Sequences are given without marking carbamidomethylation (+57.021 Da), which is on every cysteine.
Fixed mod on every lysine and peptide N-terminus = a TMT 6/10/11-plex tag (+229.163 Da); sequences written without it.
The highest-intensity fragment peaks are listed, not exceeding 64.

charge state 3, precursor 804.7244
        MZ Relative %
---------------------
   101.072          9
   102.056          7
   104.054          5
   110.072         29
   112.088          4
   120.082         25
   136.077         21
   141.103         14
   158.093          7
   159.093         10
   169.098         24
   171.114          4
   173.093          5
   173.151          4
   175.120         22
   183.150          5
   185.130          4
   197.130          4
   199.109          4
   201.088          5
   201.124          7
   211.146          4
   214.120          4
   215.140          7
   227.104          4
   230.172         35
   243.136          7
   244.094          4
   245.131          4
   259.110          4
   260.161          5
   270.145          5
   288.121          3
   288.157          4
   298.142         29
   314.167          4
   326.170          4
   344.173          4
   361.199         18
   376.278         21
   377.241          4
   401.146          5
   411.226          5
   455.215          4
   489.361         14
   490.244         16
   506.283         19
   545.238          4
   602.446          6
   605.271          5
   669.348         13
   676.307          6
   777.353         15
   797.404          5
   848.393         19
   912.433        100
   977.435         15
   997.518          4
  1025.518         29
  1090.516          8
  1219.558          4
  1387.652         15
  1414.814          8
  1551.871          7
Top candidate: FEYQDIPAELQ(+0.98)ATADEWR (0.99)
Molecular formula: C106[13C]4H159N24[15N]O36
Calculated monoisotopic mass: 2411.1484 Da
Precursor error: +1.2 ppm
Cleavages seen: 16 of 17
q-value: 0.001
Protein: Elongation factor G (fusA, Q0K611)
Protein positions: 202-219
Protein's organism: Cupriavidus necator
Residues whose order the peaks leave open: P7-A8
Peak identities: y1+ at 175.12, y2+ at 361.20, y3+ at 490.24, y4+ at 605.27, y5+ at 676.31, y6+ at 777.35, y7+ at 848.39, y8+ at 977.44, y9+ at 1090.52, y10+ at 1219.56, y12+ at 1387.65, b1+ at 377.24, b2+ at 506.28, b3+ at 669.35, b4+ at 797.40, b5+ at 912.43, b6+ at 1025.52, y1-NH3+ at 158.09, y2-NH3+ at 344.17, a6+ at 997.52, internal-PA-CO at 141.10, internal-PA at 169.10, internal-AT at 173.09, internal-IP-CO at 183.15, internal-AE at 201.09, internal-IP at 211.15, internal-EL-CO at 215.14, internal-EL at 243.14, internal-QD at 244.09, internal-TAD at 288.12, internal-PAE at 298.14, internal-DIP at 326.17, internal-IPAE at 411.23, imm(Q) at 101.07, imm(E) at 102.06, imm(R-NH3) at 112.09, imm(F) at 120.08, imm(Y) at 136.08, imm(W) at 159.09, tag ion at 230.17

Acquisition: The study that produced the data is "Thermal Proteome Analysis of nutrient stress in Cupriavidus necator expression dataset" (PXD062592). Species: Cupriavidus necator H16. Experimental condition: strain: H16; material: cells. Digestion: trypsin. The peptides were measured on Q Exactive. The software merged each recognised isotope cluster into one peak at charge 1.